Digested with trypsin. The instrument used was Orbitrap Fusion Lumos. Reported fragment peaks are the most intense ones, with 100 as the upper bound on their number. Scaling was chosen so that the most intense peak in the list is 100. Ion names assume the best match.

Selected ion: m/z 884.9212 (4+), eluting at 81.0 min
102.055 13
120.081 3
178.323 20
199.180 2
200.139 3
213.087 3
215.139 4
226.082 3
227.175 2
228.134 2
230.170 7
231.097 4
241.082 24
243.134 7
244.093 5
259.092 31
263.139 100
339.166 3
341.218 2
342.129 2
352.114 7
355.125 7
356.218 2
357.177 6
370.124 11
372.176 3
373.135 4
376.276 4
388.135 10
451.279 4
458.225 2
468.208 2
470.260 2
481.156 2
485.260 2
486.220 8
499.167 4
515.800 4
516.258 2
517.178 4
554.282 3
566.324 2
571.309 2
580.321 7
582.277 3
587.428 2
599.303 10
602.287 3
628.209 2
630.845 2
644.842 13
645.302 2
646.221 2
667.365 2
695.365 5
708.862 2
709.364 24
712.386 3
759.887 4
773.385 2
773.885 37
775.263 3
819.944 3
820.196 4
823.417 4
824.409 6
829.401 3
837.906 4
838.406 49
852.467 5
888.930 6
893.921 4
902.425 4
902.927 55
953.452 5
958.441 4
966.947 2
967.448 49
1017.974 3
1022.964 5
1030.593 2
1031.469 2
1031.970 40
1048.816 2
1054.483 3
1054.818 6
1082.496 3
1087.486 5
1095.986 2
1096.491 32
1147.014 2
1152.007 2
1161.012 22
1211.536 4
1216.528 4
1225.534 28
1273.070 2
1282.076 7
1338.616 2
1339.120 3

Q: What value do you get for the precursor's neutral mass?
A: From (m/z − 1.00728) × 4 we get 3535.656 Da.

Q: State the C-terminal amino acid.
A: F = phenylalanine.

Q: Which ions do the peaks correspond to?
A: 263.14 -> y2 | 902.93 -> b11++ | 838.41 -> b10++ | 967.45 -> b12++ | 1031.97 -> b13++ | 773.89 -> b9++ | 1096.49 -> b14++ | 259.09 -> internal EE | 1225.53 -> b16++ | 709.36 -> b8++ | 241.08 -> internal EE-H2O | 1161.01 -> b15++ | 644.84 -> b7++ | 102.06 -> imm(E) | 370.12 -> internal EEE-H2O | 388.14 -> internal EEE | 486.22 -> internal LEEN | 243.13 -> internal EI | 230.17 -> whole tag | 580.32 -> b6++ | 355.13 -> internal EEN-H2O | 1282.08 -> b17++ | 357.18 -> internal ENL | 1087.49 -> b14-H2O++ | 244.09 -> internal EN | 1022.96 -> b13-H2O++ | 515.80 -> b5++ | 231.10 -> internal EE-CO | 215.14 -> internal EI-CO | 1216.53 -> b16-H2O++ | 958.44 -> b12-H2O++ | 373.14 -> internal EEN | 451.28 -> b4++ | 517.18 -> internal EEEE | 893.92 -> b11-H2O++ | 1339.12 -> b18++ iso1 | 339.17 -> internal ENL-H2O | 200.14 -> internal NL-CO | 372.18 -> internal EEI | 226.08 -> internal EN-H2O | 829.40 -> b10-H2O++ | 120.08 -> imm(F) | 587.43 -> b1 | 1152.01 -> b15-H2O++ | 228.13 -> internal NL | 199.18 -> internal IL-CO | 356.22 -> internal EIL | 341.22 -> internal NLL | 485.26 -> internal EEIL | 227.18 -> internal IL | 1030.59 -> b5 | 1273.07 -> b17-H2O++ | 470.26 -> internal ENLL | 1338.62 -> b18++

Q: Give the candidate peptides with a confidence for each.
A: {"(+229.16)-K(+229.16)QGEEEEEEEEEEEEEILEENLLPF": 0.99}